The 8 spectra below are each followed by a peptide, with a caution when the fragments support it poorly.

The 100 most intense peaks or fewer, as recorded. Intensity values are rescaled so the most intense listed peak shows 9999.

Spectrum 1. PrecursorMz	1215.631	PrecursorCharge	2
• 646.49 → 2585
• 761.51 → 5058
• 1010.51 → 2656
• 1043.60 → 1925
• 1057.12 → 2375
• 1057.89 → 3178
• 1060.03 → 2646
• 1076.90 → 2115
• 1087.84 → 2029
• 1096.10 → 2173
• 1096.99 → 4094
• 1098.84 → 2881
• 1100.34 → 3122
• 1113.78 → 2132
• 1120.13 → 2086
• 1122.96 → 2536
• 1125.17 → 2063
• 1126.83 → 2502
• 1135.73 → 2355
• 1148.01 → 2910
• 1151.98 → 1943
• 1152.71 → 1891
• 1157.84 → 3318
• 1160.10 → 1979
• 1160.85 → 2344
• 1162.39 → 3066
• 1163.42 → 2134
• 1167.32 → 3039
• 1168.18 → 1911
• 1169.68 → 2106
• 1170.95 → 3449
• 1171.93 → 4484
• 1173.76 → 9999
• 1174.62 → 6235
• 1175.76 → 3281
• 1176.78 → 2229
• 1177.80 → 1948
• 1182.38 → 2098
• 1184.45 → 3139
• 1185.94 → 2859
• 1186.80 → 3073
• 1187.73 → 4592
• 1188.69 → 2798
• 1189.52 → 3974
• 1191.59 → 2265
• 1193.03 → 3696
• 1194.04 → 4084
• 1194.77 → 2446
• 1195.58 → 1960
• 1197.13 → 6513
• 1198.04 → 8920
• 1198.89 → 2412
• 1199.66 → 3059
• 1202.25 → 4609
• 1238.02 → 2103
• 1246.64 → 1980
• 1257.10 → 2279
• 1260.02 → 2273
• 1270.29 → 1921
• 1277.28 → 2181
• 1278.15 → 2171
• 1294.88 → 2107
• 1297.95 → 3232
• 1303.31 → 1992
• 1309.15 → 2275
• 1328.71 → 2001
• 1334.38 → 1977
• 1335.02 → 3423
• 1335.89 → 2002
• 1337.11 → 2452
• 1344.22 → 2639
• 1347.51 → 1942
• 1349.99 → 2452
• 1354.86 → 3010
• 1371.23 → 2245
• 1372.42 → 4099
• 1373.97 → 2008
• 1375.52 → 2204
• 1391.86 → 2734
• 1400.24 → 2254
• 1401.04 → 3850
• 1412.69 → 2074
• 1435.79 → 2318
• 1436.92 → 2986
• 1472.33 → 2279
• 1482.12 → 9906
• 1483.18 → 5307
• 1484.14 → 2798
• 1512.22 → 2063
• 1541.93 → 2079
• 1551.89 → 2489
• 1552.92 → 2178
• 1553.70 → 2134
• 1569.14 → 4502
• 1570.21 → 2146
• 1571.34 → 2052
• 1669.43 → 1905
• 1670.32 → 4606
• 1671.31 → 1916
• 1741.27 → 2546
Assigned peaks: none
Matches: no reliable match

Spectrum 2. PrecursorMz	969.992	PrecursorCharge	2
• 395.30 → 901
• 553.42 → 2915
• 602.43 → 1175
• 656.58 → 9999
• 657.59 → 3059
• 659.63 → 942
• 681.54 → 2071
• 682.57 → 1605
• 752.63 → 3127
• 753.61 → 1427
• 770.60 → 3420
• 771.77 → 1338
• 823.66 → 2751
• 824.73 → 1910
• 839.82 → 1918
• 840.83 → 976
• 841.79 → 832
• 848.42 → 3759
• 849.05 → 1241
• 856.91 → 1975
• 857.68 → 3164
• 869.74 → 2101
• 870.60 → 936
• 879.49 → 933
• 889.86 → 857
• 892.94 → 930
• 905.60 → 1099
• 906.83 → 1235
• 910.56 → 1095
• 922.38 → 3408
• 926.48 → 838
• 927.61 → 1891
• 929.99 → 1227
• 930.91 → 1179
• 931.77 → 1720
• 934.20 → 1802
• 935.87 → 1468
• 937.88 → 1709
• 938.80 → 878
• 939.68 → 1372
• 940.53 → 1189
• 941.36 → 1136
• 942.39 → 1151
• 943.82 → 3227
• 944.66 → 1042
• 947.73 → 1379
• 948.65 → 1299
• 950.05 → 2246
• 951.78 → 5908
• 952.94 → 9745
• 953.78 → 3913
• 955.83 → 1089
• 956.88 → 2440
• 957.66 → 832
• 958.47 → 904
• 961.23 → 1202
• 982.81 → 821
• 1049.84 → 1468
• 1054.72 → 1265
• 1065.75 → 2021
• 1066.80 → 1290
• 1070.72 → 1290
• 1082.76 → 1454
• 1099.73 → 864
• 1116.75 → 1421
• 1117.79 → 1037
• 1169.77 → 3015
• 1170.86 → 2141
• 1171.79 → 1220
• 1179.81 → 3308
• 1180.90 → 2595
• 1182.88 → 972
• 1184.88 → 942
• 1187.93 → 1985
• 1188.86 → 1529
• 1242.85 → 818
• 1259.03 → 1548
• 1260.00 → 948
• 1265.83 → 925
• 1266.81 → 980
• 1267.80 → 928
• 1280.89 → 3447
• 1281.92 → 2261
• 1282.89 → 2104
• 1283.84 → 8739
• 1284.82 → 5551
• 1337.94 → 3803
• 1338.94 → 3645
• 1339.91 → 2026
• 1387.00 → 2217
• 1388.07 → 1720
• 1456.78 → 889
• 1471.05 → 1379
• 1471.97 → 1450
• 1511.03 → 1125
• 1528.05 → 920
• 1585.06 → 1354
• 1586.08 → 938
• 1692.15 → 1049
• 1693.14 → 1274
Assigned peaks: 395.30 y3, 553.42 y5, 681.54 y6, 752.63 y7, 823.66 y8, 951.78 y9, 1065.75 y10, 1179.81 y11, 1280.89 y12, 1471.05 y13, 1585.06 y14, 659.63 b5, 1116.75 b9, 1187.93 b10, 1387.00 b12, 1692.15 b15, 1099.73 b9-NH3, 1169.77 b10-H2O, 961.23 precursor-H2O 2+, 753.61 y7 isotope, 1066.80 y10 isotope, 1117.79 b9 isotope, 1170.86 b10-H2O isotope, 1180.90 y11 isotope, 1188.86 b10 isotope, 1281.92 y12 isotope, 1388.07 b12 isotope, 1471.97 y13 isotope, 1586.08 y14 isotope, 1693.14 b15 isotope
Matches:
1. IIQNW[+3.9949]TNNQAAQSAFTK: fair

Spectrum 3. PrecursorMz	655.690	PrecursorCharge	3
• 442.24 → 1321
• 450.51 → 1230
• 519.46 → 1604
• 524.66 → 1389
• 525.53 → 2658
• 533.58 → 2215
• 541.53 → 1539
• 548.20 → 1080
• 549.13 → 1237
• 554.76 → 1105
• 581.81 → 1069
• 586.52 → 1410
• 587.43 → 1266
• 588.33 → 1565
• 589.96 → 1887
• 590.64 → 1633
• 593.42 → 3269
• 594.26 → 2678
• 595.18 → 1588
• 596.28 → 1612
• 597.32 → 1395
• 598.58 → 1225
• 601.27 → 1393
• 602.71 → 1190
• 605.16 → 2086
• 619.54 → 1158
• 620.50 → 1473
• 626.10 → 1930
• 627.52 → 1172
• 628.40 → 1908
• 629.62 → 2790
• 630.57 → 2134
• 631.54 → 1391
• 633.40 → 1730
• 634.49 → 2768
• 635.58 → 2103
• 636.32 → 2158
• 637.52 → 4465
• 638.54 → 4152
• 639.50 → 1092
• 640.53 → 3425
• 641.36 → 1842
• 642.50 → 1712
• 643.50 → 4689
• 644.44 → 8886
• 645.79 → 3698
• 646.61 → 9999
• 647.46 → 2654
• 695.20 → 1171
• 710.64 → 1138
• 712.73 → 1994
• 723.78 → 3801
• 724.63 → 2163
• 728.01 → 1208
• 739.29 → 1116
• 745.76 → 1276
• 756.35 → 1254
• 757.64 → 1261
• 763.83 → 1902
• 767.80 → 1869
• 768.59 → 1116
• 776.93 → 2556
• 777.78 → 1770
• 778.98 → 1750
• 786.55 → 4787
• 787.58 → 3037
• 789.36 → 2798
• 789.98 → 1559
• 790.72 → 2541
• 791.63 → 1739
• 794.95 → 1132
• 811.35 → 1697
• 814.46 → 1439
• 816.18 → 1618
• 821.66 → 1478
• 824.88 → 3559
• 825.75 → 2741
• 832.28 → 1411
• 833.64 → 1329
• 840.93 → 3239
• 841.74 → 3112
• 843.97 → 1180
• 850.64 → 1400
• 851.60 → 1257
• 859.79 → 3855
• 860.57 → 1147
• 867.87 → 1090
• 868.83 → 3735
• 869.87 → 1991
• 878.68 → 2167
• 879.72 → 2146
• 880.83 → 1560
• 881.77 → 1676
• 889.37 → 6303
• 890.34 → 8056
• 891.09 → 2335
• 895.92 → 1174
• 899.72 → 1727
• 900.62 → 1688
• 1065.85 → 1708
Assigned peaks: 786.55 y6, 840.93 y14 2+, 890.34 y15 2+, 628.40 b6, 756.35 b7, 533.58 b10 2+, 589.96 b11 2+, 787.58 y6 isotope
Matches:
1. LAVEQSKPVLIEAM[+15.9949]TYR as its M+1 isotope: good

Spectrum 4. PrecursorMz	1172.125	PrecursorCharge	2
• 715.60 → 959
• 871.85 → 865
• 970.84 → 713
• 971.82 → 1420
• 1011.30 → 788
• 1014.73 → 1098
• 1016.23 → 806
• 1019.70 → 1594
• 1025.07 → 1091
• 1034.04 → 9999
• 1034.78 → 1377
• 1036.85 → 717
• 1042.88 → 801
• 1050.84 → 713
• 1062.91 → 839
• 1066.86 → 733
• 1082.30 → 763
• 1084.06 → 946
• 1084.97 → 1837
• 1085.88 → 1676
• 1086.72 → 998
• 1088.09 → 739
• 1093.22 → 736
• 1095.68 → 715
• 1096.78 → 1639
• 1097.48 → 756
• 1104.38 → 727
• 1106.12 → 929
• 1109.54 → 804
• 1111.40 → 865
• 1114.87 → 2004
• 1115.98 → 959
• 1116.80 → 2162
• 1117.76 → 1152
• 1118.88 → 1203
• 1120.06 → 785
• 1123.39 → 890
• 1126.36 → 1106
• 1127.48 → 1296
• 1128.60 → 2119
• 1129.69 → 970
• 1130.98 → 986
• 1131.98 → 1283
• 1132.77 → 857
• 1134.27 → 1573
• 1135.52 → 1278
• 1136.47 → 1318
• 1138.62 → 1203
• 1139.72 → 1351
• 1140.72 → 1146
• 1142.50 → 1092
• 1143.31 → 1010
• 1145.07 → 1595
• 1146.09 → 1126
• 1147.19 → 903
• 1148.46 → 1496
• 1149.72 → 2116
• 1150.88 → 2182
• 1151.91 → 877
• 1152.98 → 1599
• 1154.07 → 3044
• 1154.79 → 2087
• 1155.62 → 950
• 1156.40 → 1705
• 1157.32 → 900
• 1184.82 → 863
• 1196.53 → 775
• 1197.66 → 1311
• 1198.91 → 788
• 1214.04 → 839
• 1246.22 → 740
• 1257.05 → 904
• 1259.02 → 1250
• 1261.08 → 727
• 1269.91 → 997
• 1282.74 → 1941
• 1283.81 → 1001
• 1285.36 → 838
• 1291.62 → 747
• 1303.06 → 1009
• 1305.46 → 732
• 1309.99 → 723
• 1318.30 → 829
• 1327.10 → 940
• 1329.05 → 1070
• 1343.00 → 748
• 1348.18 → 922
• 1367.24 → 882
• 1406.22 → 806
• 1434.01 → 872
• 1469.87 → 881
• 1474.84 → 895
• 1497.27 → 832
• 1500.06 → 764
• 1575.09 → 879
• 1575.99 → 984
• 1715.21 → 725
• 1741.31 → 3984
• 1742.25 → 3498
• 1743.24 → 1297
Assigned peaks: 715.60 y7, 971.82 y9, 1084.97 y10, 1329.05 y12, 1741.31 y16, 1034.04 y19 2+, 1014.73 b9, 1259.02 b11, 1500.06 b13, 1715.21 b15, 1066.86 y10-H2O, 1742.25 y16 isotope
Matches:
1. LYPDIPADEMLLQQSPIALSK as its M+1 isotope: firm

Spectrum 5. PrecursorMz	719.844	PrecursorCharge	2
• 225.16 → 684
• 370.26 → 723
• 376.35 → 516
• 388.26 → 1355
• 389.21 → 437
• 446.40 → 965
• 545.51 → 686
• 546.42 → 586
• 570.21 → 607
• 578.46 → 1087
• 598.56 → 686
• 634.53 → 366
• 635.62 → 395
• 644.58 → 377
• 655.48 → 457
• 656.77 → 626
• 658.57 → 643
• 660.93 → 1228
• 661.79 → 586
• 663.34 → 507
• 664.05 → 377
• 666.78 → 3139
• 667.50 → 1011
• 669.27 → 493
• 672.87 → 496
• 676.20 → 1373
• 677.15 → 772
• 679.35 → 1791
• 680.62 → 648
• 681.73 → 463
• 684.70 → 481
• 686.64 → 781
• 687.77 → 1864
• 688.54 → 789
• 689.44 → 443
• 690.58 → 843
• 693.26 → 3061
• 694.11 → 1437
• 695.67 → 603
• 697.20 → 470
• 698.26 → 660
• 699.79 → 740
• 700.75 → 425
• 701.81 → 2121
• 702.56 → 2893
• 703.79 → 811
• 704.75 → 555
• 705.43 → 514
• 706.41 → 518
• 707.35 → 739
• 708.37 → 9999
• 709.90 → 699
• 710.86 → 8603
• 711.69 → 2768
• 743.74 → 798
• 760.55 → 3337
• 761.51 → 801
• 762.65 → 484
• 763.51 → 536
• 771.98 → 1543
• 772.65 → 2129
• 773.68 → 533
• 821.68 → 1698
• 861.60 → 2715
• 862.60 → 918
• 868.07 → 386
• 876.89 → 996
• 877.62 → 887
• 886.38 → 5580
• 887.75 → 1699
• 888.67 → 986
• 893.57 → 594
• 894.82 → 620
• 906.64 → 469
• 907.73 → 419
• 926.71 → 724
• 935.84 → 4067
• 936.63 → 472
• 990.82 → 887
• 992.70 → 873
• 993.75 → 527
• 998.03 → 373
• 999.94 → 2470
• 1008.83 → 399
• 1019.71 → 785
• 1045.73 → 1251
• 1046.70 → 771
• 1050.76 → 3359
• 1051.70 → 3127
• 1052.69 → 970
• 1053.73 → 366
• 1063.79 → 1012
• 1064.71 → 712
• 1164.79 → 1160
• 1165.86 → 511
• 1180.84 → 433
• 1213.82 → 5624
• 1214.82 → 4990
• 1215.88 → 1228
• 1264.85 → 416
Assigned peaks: 446.40 y4, 545.51 y5, 658.57 y6, 772.65 y7, 887.75 y8, 1050.76 y9, 1213.82 y10, 676.20 y11 2+, 225.16 b2, 388.26 b3, 893.57 b7, 992.70 b8, 1063.79 b9, 370.26 b3-H2O, 763.51 b6-NH3, 1045.73 b9-H2O, 389.21 b3 isotope, 773.68 y7 isotope, 888.67 y8 isotope, 993.75 b8 isotope, 1064.71 b9 isotope, 1214.82 y10 isotope
Matches:
1. SHYYDNLVAAER as its M+1 isotope: firm

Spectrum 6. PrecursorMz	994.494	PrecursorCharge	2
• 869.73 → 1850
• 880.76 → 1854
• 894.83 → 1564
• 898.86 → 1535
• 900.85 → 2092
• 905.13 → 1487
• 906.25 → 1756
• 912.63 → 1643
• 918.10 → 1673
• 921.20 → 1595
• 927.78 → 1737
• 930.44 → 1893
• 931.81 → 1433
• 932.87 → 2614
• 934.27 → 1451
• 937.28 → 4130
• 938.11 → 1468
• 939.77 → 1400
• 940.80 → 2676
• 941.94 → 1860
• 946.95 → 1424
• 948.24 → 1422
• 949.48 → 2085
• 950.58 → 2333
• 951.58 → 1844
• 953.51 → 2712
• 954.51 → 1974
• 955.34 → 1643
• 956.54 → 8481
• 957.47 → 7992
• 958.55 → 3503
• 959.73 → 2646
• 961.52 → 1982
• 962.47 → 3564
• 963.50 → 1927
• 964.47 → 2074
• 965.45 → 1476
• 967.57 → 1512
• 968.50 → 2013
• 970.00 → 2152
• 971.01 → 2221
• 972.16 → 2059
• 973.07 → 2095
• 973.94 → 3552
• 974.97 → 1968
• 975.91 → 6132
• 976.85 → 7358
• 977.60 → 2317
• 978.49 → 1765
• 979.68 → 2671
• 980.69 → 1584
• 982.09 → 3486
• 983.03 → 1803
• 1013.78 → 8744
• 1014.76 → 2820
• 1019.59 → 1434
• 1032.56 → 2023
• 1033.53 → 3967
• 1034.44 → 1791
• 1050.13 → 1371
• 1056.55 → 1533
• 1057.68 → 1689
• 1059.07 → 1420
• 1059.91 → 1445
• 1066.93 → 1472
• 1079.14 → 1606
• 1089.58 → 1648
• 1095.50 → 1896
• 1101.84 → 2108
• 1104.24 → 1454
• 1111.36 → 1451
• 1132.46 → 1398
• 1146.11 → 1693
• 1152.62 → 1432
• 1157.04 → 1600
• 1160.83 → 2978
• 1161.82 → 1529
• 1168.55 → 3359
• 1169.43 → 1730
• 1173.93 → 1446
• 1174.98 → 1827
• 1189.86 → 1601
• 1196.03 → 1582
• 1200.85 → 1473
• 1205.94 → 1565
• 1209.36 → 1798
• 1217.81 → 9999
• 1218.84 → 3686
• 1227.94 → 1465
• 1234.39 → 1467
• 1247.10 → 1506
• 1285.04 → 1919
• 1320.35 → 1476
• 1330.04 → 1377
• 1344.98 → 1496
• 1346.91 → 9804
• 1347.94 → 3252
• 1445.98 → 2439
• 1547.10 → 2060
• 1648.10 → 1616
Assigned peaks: 869.73 y7, 956.54 y8, 1013.78 y9, 1160.83 y10, 1217.81 y11, 1346.91 y12, 1445.98 y13, 1648.10 y15, 975.91 b9, 1200.85 y11-NH3, 1101.84 b11-H2O, 1161.82 y10 isotope, 1218.84 y11 isotope, 1347.94 y12 isotope
Matches:
1. LNITTVEGFGSFM[+15.9949]ESLAR: firm

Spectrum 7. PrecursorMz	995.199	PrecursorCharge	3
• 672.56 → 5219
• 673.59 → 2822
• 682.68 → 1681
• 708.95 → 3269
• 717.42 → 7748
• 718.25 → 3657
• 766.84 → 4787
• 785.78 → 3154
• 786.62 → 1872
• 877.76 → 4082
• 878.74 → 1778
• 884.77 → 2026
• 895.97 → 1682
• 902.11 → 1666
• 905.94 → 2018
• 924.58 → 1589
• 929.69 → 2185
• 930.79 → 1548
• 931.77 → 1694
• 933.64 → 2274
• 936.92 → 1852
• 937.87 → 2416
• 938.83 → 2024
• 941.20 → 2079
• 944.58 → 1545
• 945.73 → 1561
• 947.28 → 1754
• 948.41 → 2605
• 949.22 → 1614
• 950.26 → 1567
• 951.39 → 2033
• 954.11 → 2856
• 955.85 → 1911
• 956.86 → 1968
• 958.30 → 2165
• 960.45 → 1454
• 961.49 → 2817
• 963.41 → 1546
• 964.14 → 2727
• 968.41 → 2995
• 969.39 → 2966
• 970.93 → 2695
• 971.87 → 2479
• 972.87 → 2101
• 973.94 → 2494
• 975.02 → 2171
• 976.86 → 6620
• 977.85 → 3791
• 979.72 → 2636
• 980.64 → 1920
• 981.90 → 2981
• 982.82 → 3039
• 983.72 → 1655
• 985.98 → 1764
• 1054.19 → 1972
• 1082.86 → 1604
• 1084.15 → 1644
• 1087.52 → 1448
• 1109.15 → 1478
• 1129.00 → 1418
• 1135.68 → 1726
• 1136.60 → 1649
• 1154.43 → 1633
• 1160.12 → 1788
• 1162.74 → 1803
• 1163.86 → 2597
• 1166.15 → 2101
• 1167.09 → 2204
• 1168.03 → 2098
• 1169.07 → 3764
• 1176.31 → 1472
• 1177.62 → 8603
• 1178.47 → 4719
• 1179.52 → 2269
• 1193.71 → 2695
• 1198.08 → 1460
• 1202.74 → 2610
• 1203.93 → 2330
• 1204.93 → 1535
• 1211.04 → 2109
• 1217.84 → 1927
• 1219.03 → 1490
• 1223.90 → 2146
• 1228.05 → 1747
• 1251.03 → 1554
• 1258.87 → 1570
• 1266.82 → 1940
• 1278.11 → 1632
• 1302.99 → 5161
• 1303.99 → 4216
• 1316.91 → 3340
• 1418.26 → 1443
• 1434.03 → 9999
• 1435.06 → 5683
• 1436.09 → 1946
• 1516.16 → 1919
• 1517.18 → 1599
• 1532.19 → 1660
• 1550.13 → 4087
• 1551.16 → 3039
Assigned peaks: 877.76 y7, 1223.90 y10, 1434.03 y12, 895.97 y16 2+, 1193.71 b12, 682.68 b14 2+, 1550.13 b16, 937.87 b19 2+, 878.74 y7 isotope, 1435.06 y12 isotope, 1551.16 b16 isotope
Matches:
1. LGAIVTDHDSIAGLSVPINTMPVM[+15.9949]VFIR as its M+1 isotope: tentative

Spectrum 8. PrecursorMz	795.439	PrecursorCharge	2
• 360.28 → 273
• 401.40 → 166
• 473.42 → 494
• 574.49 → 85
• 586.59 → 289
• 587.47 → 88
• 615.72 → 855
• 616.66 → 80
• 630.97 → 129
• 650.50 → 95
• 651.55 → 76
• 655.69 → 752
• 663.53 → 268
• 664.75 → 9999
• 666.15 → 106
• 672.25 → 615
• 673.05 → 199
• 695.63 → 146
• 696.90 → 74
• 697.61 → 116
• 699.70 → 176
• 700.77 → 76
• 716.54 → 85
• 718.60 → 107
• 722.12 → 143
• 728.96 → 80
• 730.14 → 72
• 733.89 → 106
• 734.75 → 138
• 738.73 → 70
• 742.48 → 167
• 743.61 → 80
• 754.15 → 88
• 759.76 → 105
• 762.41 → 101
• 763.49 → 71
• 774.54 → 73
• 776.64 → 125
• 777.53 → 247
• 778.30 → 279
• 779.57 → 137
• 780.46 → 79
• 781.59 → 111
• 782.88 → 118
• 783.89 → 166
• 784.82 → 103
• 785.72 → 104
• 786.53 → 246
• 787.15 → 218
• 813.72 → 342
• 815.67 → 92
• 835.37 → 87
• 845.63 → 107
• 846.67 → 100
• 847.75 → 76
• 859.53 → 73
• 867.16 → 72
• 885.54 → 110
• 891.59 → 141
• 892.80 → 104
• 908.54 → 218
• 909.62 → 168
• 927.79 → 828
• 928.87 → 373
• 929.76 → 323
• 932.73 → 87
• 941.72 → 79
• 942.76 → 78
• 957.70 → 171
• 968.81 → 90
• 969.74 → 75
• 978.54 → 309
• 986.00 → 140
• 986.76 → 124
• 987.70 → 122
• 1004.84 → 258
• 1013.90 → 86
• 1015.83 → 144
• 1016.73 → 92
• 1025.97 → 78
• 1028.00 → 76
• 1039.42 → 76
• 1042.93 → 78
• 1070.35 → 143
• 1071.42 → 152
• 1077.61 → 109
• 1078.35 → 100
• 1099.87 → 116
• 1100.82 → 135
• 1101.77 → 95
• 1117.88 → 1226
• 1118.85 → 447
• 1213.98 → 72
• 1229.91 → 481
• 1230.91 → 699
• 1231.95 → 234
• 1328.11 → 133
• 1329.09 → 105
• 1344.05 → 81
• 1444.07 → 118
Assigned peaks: 586.59 y6, 813.72 y8, 927.79 y9, 615.72 y11 2+, 664.75 y12 2+, 663.53 b5, 777.53 b6, 1004.84 b8, 1117.88 y10 or b9, 786.53 precursor-H2O 2+, 587.47 y6 isotope, 928.87 y9 isotope
Matches:
1. FDPLW[+3.9949]NNIILGGVK: good

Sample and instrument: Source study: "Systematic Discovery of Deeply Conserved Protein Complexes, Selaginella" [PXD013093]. The sample derives from Selaginella moellendorffii. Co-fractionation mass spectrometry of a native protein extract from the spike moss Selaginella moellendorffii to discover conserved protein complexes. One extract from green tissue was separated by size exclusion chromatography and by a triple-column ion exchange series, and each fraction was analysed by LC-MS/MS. Peptides were generated by digestion with trypsin. Instrument of acquisition: Orbitrap Fusion Lumos. MS2 resolution: low (0.5 m/z tolerance).